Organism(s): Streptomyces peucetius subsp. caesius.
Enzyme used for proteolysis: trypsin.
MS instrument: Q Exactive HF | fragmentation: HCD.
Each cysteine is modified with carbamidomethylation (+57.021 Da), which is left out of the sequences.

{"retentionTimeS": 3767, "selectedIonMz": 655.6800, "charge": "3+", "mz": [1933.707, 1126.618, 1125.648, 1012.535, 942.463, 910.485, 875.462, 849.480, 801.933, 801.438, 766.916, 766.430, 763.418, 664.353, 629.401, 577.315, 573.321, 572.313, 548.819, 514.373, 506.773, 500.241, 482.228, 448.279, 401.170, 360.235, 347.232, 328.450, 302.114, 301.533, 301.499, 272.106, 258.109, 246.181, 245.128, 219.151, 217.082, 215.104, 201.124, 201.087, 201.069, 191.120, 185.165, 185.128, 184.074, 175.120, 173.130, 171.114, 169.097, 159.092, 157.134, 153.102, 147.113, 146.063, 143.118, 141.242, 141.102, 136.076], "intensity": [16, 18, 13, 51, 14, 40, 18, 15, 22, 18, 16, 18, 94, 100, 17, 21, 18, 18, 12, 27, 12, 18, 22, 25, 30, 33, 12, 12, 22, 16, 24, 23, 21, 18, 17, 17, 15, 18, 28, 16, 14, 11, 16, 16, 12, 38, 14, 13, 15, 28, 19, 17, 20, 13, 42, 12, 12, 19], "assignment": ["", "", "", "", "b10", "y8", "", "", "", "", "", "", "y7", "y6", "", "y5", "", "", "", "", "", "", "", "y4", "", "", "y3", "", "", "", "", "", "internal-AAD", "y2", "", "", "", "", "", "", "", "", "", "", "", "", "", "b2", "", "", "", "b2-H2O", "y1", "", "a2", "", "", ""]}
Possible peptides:
1. GLSNAEIAADLFVSETTVK	high, 99%
Modified residues: none | Protein's organism: Streptomyces peucetius | Order taken from the database: G1-L2, S3-D10